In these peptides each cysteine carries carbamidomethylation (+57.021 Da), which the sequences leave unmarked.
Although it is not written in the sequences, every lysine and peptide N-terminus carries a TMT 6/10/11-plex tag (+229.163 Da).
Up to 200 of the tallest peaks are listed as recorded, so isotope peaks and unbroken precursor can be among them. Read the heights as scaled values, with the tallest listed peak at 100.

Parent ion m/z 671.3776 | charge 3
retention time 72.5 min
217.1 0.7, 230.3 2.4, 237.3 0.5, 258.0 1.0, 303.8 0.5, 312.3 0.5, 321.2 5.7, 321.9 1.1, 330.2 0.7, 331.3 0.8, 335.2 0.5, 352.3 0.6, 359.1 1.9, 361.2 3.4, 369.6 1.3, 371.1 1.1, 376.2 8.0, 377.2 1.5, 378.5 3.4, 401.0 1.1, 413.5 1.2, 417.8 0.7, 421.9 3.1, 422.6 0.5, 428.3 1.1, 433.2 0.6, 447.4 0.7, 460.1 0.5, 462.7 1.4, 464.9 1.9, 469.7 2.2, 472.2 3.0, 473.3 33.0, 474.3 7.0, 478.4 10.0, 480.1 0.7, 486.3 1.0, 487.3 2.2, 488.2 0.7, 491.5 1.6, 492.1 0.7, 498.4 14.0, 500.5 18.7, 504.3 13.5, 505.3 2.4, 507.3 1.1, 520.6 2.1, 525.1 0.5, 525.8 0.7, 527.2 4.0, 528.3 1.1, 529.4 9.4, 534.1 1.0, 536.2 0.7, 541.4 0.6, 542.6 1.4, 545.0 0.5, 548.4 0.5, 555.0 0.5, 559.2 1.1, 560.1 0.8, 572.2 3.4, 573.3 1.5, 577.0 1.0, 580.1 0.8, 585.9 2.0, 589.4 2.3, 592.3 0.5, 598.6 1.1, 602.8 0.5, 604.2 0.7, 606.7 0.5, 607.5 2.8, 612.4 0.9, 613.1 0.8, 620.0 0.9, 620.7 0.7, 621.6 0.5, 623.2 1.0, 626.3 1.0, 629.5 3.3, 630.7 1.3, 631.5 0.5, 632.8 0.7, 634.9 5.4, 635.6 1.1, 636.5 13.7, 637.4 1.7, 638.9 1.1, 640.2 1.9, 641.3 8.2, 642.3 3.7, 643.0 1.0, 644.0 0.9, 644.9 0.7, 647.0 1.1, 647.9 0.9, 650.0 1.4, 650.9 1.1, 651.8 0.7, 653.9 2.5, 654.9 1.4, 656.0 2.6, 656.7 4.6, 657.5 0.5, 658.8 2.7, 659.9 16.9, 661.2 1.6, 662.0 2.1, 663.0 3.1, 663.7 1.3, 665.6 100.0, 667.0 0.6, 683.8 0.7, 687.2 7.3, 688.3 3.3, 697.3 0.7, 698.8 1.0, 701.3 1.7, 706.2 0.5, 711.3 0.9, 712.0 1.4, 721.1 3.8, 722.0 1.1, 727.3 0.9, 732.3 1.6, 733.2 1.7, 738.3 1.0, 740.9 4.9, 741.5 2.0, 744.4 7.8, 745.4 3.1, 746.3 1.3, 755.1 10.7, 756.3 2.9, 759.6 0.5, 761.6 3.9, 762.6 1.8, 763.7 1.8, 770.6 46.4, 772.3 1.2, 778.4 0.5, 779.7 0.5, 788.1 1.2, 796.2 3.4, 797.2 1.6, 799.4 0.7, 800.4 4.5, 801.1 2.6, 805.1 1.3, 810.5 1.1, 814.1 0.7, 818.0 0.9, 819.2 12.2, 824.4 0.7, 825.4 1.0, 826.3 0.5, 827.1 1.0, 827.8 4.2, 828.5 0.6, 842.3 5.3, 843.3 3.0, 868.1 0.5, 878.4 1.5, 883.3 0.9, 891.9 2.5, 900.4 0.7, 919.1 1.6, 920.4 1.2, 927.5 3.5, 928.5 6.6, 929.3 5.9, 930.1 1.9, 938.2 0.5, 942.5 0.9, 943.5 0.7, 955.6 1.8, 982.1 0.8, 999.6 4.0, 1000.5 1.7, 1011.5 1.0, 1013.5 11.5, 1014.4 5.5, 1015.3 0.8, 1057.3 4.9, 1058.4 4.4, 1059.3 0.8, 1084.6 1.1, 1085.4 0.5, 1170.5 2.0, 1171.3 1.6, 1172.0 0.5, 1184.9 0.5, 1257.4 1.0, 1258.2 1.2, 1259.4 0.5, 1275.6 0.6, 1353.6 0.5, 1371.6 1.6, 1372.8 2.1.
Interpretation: ELSQLQELSNHQK [high]
Modifications: only the fixed ones
Molecular formula: C81[13C]8H148N22[15N]2O28
Calculated mass: 2011.1104 Da
Mass error: +0.3 ppm
Intensity explained: 41%
Bonds covered: 9 of 12
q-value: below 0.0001
What each peak is: 376.2 y1, 504.3 y2, 641.3 y3, 842.3 y5, 478.4 y6++, 770.6 y11++, 472.2 b2, 687.2 b4, 800.4 b5, 928.5 b6, 1057.3 b7, 529.4 b7++, 585.9 b8++, 819.2 b12++, 755.1 b11++ or y4, 665.6 precursor-H2O+++, 377.2 y1 M+1, 505.3 y2 M+1, 642.3 y3 M+1, 688.3 b4 M+1, 843.3 y5 M+1

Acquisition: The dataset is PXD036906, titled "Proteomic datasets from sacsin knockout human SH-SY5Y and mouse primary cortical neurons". Taxon: Mus musculus. Protein digestion was performed with trypsin. Frag. method: CID. The fragment scans are low resolution (about ±0.5 m/z).